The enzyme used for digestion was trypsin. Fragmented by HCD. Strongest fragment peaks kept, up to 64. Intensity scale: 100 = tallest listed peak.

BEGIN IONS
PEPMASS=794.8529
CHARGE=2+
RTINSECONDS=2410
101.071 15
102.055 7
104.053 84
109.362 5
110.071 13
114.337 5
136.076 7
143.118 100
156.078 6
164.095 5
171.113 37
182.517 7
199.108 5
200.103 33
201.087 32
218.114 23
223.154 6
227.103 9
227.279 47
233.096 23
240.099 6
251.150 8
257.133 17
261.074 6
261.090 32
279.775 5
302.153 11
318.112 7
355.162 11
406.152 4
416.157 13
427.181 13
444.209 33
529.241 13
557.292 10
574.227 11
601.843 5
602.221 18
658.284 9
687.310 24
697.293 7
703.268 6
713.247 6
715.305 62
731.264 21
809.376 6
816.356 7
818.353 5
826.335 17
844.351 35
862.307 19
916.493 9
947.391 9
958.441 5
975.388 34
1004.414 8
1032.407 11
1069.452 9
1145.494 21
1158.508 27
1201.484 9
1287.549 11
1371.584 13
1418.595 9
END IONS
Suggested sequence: GIMEGEYDHLPEQA (confidence 0.99)
Modifications: none; Elemental formula: C68H101N17O25S; Calculated mass: 1587.6875 Da; Matched intensity: 60%; Precursor neutral mass: 1587.691 Da
Matched peaks: 143.118: a2, 104.053: imm. M, 171.113: b2, 200.103: y2-H2O, 444.209: y4, 201.087: y2-NH3, 261.090: int(ME), 1158.508: y10, 233.096: int(ME-CO), 218.114: y2, 1145.494: b10, 101.071: imm. Q, 529.241: int(YDHL), 110.071: imm. H, 1371.584: b12, 416.157: int(YDH), 427.181: y4-NH3, 355.162: int(PEQ), 302.153: b3, 1032.407: b9, 1287.549: y11, 557.292: y5, 227.103: int(PE), 1418.595: y12, 251.150: int(HL), 1004.414: a9, 136.076: imm. Y, 318.112: int(MEG), 102.055: imm. E, 223.154: int(HL-CO), 809.376: y7, 199.108: int(PE-CO)